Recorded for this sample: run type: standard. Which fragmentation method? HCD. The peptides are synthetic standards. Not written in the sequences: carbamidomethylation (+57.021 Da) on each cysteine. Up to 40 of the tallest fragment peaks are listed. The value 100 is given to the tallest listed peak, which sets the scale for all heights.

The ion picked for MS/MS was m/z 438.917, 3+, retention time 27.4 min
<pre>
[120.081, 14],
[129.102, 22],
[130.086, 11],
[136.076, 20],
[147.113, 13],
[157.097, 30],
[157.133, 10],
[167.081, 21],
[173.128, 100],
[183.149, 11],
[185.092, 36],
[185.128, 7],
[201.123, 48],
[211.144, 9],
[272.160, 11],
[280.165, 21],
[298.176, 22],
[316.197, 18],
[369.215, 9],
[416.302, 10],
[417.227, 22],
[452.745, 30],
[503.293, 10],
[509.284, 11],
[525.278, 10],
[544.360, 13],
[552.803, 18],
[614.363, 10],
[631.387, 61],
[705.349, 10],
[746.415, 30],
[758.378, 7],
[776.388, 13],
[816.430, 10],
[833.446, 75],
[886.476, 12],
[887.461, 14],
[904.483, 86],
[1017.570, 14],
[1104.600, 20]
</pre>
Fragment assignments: [(129.102, "y1-H2O"), (130.086, "y1-NH3"), (147.113, "y1"), (157.097, "internal PS-CO"), (157.133, "internal LA-CO"), (167.081, "internal PS-H2O"), (173.128, "internal SL-CO"), (183.149, "a2"), (185.092, "internal PS"), (185.128, "internal LA"), (201.123, "internal SL"), (211.144, "b2"), (272.160, "internal SLA"), (280.165, "b3-H2O"), (298.176, "b3"), (316.197, "y5++"), (369.215, "internal PSLA"), (416.302, "y3"), (417.227, "y7++"), (452.745, "y8++"), (509.284, "y9++"), (544.360, "y4"), (552.803, "y10++"), (614.363, "y5-NH3"), (631.387, "y5"), (746.415, "y6"), (833.446, "y7"), (886.476, "y8-H2O"), (887.461, "y8-NH3"), (904.483, "y8"), (1017.570, "y9"), (1104.600, "y10")]
Proposed peptide: LPSLASDSQRLK (prob. 0.99)
Modified residues: none | Formula: C56H99N17O19 | Calculated monoisotopic mass: 1313.7303 Da | Precursor neutral mass: 1313.729 Da | Residues the ladder does not order: L1-P2, R10-L11